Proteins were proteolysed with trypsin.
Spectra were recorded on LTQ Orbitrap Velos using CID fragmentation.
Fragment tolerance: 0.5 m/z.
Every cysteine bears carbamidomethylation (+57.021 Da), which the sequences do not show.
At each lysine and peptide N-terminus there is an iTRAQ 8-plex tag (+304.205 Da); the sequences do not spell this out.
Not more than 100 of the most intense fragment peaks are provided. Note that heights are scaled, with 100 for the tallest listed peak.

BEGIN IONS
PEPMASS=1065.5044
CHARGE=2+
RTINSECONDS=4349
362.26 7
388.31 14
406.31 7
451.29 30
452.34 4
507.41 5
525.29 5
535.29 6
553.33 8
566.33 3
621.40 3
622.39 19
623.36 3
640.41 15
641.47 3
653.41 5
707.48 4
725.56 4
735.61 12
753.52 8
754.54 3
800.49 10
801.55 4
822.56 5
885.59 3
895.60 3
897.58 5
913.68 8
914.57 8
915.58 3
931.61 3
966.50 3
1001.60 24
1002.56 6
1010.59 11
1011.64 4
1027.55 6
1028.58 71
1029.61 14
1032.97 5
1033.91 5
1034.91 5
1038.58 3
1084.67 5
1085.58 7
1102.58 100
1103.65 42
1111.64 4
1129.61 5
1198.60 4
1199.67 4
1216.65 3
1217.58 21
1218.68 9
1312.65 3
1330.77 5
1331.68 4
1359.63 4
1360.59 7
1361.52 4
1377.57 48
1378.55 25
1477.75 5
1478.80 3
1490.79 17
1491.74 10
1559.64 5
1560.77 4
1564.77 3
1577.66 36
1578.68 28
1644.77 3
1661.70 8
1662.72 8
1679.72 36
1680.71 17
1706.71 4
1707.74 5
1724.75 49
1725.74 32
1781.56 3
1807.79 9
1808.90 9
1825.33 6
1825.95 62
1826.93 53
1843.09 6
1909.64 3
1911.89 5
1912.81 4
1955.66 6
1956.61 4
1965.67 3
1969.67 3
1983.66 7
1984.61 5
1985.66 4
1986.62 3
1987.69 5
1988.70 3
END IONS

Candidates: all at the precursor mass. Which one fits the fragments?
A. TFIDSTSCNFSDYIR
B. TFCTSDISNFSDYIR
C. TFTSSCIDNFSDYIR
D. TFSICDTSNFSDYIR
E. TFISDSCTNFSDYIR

Best fit: D

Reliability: confident
Peak annotations:
  1102.58 y9
  1028.58 b6
  1724.75 y14
  1377.57 y11
  1103.65 y9 13C
  1679.72 b12
  1577.66 y13
  1725.74 y14 13C
  451.29 y3
  1578.68 y13 13C
  1378.55 y11 13C
  1001.60 y8
  1217.58 y10
  622.39 b3-H2O
  1490.79 y12
  1680.71 b12 13C
  640.41 b3
  1029.61 b6 13C
  735.61 b4-H2O
  1010.59 b6-H2O
  1491.74 y12 13C
  800.49 y6
  1218.68 y10 13C
  913.68 b5
  553.33 b2
  1661.70 b12-H2O
  753.52 b4
  1085.58 y9-NH3
  406.31 b1
  1360.59 y11-NH3
  535.29 b2-H2O
  1002.56 y8 13C
  1477.75 b10
  653.41 y5
  1559.64 y13-H2O
  525.29 a2
  1707.74 y14-NH3
  1330.77 b9
  1129.61 b7
  452.34 y3 13C
  1111.64 b7-H2O
  725.56 a4
  1706.71 y14-H2O
  1359.63 y11-H2O
  1011.64 b6-H2O 13C
  1331.68 b9 13C
  1198.60 b8-H2O
  1361.52 y11-NH3 13C
  801.55 y6 13C
  566.33 y4
  1478.80 b10 13C
  641.47 b3 13C
  885.59 a5
  754.54 b4 13C
  1216.65 b8
  1312.65 b9-H2O
  1564.77 b11
  895.60 b5-H2O